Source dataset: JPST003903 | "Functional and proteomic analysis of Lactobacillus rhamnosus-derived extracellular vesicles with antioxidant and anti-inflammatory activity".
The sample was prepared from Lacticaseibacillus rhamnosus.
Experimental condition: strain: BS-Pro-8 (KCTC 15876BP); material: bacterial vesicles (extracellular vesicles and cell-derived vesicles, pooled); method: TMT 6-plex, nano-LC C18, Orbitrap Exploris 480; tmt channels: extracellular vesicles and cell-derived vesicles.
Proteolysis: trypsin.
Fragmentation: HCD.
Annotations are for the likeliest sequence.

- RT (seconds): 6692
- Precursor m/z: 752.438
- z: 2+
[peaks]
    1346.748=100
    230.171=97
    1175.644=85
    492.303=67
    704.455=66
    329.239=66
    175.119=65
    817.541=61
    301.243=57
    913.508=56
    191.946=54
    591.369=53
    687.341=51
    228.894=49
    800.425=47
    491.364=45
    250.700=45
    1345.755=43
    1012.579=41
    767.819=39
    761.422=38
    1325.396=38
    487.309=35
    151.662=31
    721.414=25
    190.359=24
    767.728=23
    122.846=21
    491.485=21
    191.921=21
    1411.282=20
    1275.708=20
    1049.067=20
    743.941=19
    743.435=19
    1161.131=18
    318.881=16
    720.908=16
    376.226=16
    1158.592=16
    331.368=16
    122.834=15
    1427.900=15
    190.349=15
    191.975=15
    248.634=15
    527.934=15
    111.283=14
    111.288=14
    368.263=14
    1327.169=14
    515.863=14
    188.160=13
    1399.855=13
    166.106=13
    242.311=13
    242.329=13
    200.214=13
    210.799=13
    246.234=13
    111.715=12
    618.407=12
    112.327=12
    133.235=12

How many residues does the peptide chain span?
11 residues in total.

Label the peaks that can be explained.
230.17 → intact tag
1175.64 → y10
492.30 → b2
704.46 → b4
329.24 → b1
175.12 → y1
817.54 → b5
301.24 → a1
913.51 → y8
591.37 → b3
687.34 → y6
800.43 → y7
1012.58 → y9
743.94 → precursor-H2O++ isotope
743.44 → precursor-H2O++
376.23 → YVI internal

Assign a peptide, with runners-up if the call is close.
{"[TMT6plex]-VYVILPATNER": "confident, 99%"}

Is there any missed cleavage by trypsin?
No site was missed.

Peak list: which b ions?
b1, b2, b3, b4 and b5.

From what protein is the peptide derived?
N-acetyltransferase (BWR10_00880, A0A2A5L3P3), residues 133 to 143.

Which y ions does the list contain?
y1, y6, y7, y8, y9 and y10.